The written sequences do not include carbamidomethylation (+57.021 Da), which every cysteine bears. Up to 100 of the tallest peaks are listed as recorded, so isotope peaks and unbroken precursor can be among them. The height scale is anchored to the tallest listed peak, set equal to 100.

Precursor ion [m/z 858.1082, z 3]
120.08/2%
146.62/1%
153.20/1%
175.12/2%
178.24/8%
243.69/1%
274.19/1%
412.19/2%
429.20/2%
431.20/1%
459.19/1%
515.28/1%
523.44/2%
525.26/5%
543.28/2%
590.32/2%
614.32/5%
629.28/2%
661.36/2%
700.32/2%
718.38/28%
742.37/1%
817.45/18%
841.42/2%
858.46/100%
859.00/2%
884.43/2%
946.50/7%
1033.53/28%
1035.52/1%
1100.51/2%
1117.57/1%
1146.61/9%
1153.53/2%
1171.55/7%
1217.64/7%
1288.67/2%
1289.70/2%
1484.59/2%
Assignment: AATEGIAIEDEALAALSEVGANSTLR (0.99)
Mods: none
Monoisotopic mass: 2571.3028 Da
Precursor mass error: -0.0 ppm
Share of listed intensity explained: 49%
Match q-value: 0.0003
Species: Trichoplusia ni
Residues whose order the peaks leave open: A1-I6, I8-E11, N22-L25
Labelled peaks:
mz,ion
175.12,y1
412.19,b5-H2O
429.20,internal AIED
525.26,b6-H2O
543.28,b6
590.32,y5
614.32,b7
661.36,y6
718.38,y7
817.45,y8
946.50,y9
1033.53,y10
1100.51,b11
1146.61,y11
1153.53,b12-H2O
1171.55,b12
1217.64,y12
1288.67,y13

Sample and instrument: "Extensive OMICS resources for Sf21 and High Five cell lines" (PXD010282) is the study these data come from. The study covers Spodoptera frugiperda and Trichoplusia ni. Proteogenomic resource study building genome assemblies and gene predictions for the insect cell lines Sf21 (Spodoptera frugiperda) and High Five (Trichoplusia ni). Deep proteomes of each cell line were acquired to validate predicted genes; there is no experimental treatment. Experimental condition: strain: High Five; material: cells; extract: tryptic peptides, high pH reversed-phase prefractionated; method: MaxQuant Andromeda peak list, HCD FTMS. The sample was digested using trypsin. The software merged each recognised isotope cluster into one peak at charge 1.